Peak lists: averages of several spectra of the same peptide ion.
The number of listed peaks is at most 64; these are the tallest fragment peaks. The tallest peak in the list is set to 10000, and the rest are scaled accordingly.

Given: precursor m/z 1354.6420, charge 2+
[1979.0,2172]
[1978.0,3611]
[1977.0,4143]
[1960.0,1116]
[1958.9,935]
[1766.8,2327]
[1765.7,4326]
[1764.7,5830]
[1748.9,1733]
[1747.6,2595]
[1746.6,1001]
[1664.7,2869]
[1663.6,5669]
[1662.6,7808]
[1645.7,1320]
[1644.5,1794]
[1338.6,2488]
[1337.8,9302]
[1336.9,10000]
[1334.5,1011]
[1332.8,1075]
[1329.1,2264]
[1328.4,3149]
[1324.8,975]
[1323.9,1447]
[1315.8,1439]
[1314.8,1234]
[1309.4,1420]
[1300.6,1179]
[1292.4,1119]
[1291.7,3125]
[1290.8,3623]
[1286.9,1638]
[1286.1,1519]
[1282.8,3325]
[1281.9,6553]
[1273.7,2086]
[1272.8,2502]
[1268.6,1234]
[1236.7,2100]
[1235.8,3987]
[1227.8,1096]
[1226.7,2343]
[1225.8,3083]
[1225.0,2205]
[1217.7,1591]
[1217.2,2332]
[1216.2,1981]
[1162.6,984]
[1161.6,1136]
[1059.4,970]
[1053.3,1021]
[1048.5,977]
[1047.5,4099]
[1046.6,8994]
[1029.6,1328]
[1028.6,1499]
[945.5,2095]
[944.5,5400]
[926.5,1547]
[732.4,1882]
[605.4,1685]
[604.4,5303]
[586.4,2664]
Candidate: HTHIDKPDC[Carbamidomethyl]SGPAMDISNKASGEIK, very strong
Chemical formula: C112H182N34O40S2
Theoretical neutral mass: 2707.2694 Da
Intensity explained: 46%
Backbone bonds with an ion: 7 of 24
Organism: Rattus norvegicus
Order not fixed by the main ion series: H3-K6, P7-D8, C9-M14, I16-I24
What each peak is: 586.4 b5-H2O or y6-H2O, 604.4 y6 or b5, 732.4 b6 or y7, 926.5 b8-H2O, 944.5 b8, 945.5 b8 13C, 1028.6 y10-H2O, 1046.6 y10, 1047.5 y10 13C, 1053.3 y20^2 or b19^2, 1161.6 y11, 1162.6 y11 13C, 1235.8 y23^2, 1281.9 b24^2, 1286.1 y24^2, 1662.6 b15, 1663.6 b15 13C, 1764.7 y17, 1765.7 y17 13C, 1958.9 b18-H2O or y19-H2O, 1977.0 y19, 1978.0 y19 13C

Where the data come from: Organism of origin: Rattus norvegicus. The fragments were produced by CID. The fragment scans are low resolution (about ±0.5 m/z).